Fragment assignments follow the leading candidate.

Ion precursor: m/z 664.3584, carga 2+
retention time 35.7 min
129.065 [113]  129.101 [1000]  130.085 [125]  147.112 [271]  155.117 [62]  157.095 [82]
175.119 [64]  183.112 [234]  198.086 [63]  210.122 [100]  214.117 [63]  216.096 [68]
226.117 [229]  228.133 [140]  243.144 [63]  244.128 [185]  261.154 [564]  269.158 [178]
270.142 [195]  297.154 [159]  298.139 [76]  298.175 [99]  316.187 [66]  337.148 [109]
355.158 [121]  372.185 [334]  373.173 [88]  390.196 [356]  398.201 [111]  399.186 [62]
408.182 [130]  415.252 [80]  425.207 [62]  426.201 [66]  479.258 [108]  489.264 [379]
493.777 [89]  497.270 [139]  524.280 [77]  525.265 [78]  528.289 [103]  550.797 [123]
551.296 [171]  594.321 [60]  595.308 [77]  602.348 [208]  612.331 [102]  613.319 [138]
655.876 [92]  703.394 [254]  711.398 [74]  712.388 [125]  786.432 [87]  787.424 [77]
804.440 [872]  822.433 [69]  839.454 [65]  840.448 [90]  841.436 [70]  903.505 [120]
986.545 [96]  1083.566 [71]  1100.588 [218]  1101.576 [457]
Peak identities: 129.065 b2; 129.101 y1-H2O; 130.085 y1-NH3; 147.112 y1; 155.117 T(-h2o)V-CO internal; 157.095 GV internal; 183.112 T(-h2o)V internal; 198.086 NT(-h2o) internal; 210.122 b3-H2O; 214.117 VN internal; 228.133 b3; 243.144 y2-H2O; 244.128 y2-NH3; 261.154 y2; 297.154 VNT(-h2o) internal; 298.175 TTL-H2O internal; 316.187 TTL internal; 372.185 y3-H2O; 373.173 y3-NH3; 390.196 y3; 398.201 NT(-h2o)VT internal; 408.182 b5-NH3; 415.252 VTTL internal; 425.207 b5; 489.264 y4; 493.777 y9^2; 524.280 b6; 550.797 y10^2; 602.348 y5; 703.394 y6; 786.432 y7-H2O; 804.440 y7; 822.433 b9-NH3; 839.454 b9; 903.505 y8; 986.545 y9; 1083.566 y10-NH3; 1100.588 y10
Putative peptide: AGVNT(-h2o)VTTLVENK (confidence 90%)
Mods: dehydration on T5 | Chemical formula: C57H98N16O20 | Calculated mass: 1326.7143 Da | Explained intensity: 70% | Cleavages seen: 11 of 12 | Protein's organism: Homo sapiens

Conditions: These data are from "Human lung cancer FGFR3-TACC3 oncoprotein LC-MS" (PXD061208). The sample was taken from Homo sapiens. Experimental condition: strain: A549; material: cell lysate immunoprecipitate; extract: anti-FLAG immunoprecipitation. The protease here was trypsin. Spectra from Orbitrap Exploris 480, fragmentation method HCD.